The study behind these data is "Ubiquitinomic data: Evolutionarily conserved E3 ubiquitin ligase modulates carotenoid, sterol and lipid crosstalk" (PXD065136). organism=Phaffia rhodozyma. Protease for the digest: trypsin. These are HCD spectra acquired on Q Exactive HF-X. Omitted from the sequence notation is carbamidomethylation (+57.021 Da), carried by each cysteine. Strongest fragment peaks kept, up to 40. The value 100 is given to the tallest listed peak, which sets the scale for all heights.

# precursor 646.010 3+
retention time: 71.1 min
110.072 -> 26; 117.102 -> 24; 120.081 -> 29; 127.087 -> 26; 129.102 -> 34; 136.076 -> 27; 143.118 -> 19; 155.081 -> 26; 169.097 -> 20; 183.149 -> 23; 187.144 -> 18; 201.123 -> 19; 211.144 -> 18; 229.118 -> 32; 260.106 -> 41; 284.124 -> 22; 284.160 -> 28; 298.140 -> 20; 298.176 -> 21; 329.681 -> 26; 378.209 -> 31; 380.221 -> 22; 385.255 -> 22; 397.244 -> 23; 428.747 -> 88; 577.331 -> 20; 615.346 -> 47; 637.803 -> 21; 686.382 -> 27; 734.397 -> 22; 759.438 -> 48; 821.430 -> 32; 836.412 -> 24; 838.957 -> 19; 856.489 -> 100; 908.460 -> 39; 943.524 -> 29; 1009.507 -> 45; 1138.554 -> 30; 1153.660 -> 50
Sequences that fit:
1. VCLIVHDGWGIAPAKGDK, 0.60
Observed mass: 1935.008 Da
Matched peaks:
110.072	immonium H
129.102	y1-18
260.106	b2
428.747	y9(2+)
615.346	y6
686.382	y7
838.957	y16(2+)
856.489	y9